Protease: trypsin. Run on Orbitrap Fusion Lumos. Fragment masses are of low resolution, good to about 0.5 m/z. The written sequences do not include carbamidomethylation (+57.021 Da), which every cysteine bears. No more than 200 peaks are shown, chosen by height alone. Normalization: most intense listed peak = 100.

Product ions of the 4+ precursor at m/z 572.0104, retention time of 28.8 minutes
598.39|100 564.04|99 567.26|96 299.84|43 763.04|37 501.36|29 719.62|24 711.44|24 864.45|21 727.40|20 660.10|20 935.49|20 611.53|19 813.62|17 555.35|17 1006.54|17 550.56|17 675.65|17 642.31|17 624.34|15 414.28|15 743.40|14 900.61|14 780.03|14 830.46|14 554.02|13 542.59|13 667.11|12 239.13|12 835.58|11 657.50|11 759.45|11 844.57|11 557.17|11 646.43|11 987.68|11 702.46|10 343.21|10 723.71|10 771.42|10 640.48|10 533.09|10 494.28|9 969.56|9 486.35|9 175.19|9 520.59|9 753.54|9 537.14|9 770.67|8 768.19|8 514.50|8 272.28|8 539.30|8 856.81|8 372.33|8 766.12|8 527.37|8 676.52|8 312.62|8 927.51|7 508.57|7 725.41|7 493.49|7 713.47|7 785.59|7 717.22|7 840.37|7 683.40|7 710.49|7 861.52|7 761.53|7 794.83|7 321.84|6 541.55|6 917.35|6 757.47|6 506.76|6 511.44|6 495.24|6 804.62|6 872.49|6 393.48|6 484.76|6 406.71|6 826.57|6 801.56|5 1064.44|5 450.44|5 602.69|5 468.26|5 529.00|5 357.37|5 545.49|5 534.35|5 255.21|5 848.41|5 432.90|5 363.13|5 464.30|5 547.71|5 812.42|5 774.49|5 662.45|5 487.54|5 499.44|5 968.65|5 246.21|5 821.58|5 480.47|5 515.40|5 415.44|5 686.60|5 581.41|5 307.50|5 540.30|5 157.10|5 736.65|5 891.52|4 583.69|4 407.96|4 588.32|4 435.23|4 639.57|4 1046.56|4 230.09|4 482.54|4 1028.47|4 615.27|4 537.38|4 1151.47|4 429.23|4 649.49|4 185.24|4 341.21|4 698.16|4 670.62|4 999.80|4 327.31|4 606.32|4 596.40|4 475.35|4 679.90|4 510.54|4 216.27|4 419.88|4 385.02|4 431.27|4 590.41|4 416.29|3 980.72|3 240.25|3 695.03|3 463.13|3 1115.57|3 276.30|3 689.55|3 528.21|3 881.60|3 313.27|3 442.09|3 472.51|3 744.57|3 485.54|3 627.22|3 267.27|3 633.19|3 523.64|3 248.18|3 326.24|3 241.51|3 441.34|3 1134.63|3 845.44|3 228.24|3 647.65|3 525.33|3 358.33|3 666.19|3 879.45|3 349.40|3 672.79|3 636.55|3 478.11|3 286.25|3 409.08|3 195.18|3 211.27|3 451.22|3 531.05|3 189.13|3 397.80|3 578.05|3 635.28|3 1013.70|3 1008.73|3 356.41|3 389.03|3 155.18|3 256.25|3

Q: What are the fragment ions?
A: 175.19: y1; 272.28: y2; 343.21: y3; 414.28: y4; 501.36: y5; 598.39: y6; 299.84: y6 2+; 727.40: y7; 864.45: y8; 935.49: y9; 1006.54: y10; 1134.63: y11; 611.53: y12 2+; 719.62: y14 2+; 763.04: y15 2+; 813.62: y16 2+; 856.81: y17 2+; 900.61: y18 2+; 239.13: b2; 486.35: b4; 1064.44: b10; 1151.47: b11; 640.48: b12 2+; 711.44: b14 2+; 780.03: b15 2+; 520.59: b15 3+; 844.57: b16 2+; 642.31: b6-H2O; 743.40: b7-H2O; 702.46: b14-H2O 2+; 835.58: b16-H2O 2+; 415.44: y4 13C; 744.57: b7-H2O 13C

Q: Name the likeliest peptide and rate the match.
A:
1) HTSCSSTSSESKAAHEPSAAPR	almost certain

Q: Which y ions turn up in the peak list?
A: y1, y2, y3, y4, y5, y6, y7, y8, y9, y10, y11, y12, y14, y15, y16, y17 and y18.

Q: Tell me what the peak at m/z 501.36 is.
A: m/z 501.36 is labelled y5, which refers to the last 5 residues (SAAPR), charge 1+.

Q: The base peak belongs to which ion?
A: The peak at m/z 598.39 is assigned to y6, which represents the last 6 residues (PSAAPR), charge 1+.